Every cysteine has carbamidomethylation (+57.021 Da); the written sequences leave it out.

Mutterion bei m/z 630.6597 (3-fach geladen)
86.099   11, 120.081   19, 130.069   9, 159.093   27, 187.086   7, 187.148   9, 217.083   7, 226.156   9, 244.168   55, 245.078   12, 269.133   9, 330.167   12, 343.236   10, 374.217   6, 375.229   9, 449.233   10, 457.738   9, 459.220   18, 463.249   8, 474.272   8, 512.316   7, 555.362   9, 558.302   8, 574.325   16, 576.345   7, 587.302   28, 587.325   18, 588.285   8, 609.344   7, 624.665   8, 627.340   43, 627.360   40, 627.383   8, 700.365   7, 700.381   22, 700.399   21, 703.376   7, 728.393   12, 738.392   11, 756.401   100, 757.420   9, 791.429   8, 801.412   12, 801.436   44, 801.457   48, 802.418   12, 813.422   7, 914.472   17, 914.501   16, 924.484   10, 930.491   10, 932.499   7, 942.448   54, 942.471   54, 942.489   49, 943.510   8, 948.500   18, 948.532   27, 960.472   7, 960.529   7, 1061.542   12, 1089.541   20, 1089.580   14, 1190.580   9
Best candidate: ERLLDEWFTLDEVPK [99%]
Modifications: none
Formula: C87H132N20O27
Organism: Homo sapiens
Residues whose order the peaks leave open: E1-L4, D11-E12, P14-K15
Annotation: y2 (244.168) | y3 (343.236) | y5 (587.302) | y6 (700.381) | y7 (801.436) | y8 (948.500) | b4 (512.316) | b5 (627.340) | b6 (756.401) | b7 (942.471) | b8 (1089.541) | b9 (1190.580) | y2-H2O (226.156) | y8-H2O (930.491) | b5-H2O (609.344) | b6-H2O (738.392) | a6 (728.393) | a7 (914.472) | a8 (1061.542) | prec-H2O(3+) (624.665) | int. DE-CO (217.083) | int. DE (245.078) | int. TLD (330.167) | imm. L/I (86.099) | imm. F (120.081) | imm. W (159.093)

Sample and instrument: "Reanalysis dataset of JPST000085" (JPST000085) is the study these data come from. The sample material stems from Homo sapiens. The sample: strain: 585A1 induced pluripotent stem cell line; material: cells. Digestion: trypsin. Recorded on TripleTOF 5600.